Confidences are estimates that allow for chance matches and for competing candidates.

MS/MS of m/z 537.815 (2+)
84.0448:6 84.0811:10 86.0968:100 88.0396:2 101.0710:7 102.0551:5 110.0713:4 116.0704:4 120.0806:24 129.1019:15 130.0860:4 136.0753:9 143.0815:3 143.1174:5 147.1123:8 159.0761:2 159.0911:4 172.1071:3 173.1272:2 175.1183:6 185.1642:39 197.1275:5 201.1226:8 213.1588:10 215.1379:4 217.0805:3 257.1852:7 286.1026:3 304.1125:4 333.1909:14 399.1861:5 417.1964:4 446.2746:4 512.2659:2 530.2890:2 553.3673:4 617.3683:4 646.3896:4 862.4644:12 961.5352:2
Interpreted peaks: 147.1123 = y1 +K; 333.1909 = y2 +W; 446.2746 = y3 +L; 646.3896 = y5 +SL; 862.4644 = y7 +TD; 961.5352 = y8 +V; 213.1588 = b2 +IV; 129.1019 = y1-H2O; 130.0860 = y1-NH3; 185.1642 = a2; 173.1272 = internal-VT-CO; 201.1226 = internal-VT; 217.0805 = internal-TD; 286.1026 = internal-TDS-H2O; 304.1125 = internal-TDS; 417.1964 = internal-TDSL; 84.0811 = K-NH3 immonium; 86.0968 = L/I immonium; 88.0396 = D immonium; 159.0911 = W immonium
Likeliest peptide: IVTDSLLWK
Chance of being right: 0.99
Formula: C51H83N11O14; Calculated mass: 1073.6121 Da; Explained intensity: 70%; Backbone bonds with an ion: 6 of 8; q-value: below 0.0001; Organism: Phaeodactylum tricornutum

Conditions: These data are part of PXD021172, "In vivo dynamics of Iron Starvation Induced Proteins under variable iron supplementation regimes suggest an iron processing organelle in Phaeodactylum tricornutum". Taxon: Phaeodactylum tricornutum. Sample conditions: material: cells. The protein sample was treated with trypsin for digestion. Note that the instrument was Q Exactive Plus.